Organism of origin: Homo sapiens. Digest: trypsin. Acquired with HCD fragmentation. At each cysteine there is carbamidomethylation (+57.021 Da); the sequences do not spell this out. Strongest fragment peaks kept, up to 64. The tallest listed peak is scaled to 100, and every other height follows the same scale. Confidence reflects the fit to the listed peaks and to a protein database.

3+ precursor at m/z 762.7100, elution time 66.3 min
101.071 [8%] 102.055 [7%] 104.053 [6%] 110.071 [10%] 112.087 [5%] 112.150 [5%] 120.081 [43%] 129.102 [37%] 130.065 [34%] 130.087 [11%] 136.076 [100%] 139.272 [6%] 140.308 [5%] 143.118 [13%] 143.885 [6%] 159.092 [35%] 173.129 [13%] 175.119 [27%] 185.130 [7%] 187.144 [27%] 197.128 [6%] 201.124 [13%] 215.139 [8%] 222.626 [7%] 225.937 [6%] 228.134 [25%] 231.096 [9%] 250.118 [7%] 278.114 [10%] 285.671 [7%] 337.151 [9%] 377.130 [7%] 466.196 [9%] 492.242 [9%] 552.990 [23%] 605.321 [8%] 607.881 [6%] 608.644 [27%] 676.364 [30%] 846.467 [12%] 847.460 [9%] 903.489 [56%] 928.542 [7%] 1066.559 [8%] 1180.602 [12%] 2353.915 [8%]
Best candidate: QAATEFGWTLNYGGIALMWR at M+1
Certainty: 90%
Modifications: none
Matched intensity: 61%
Protein match: 6-phosphogluconate dehydrogenase, decarboxylating (PGD, P52209)
Residues: 344-363
Organism: Homo sapiens
Fragment assignments:
101.071 [8%] [a1] 102.055 [7%] [E immonium] 104.053 [6%] [M immonium] 110.071 [10%] [?] 112.087 [5%] [R-NH3 immonium] 112.150 [5%] [?] 120.081 [43%] [F immonium] 129.102 [37%] [?] 130.065 [34%] [?] 130.087 [11%] [?] 136.076 [100%] [Y immonium] 139.272 [6%] [?] 140.308 [5%] [?] 143.118 [13%] [?] 143.885 [6%] [?] 159.092 [35%] [W immonium] 173.129 [13%] [?] 175.119 [27%] [y1] 185.130 [7%] [int(IA)] 187.144 [27%] [int(TL-CO)] 197.128 [6%] [int(TL-H2O)] 201.124 [13%] [?] 215.139 [8%] [int(TL)] 222.626 [7%] [?] 225.937 [6%] [?] 228.134 [25%] [int(LN)] 231.096 [9%] [?] 250.118 [7%] [int(NY-CO)] 278.114 [10%] [int(NY)] 285.671 [7%] [?] 337.151 [9%] [?] 377.130 [7%] [?] 466.196 [9%] [?] 492.242 [9%] [y3] 552.990 [23%] [?] 605.321 [8%] [y4] 607.881 [6%] [?] 608.644 [27%] [?] 676.364 [30%] [y5] 846.467 [12%] [y7] 847.460 [9%] [?] 903.489 [56%] [y8] 928.542 [7%] [?] 1066.559 [8%] [y9] 1180.602 [12%] [y10] 2353.915 [8%] [?]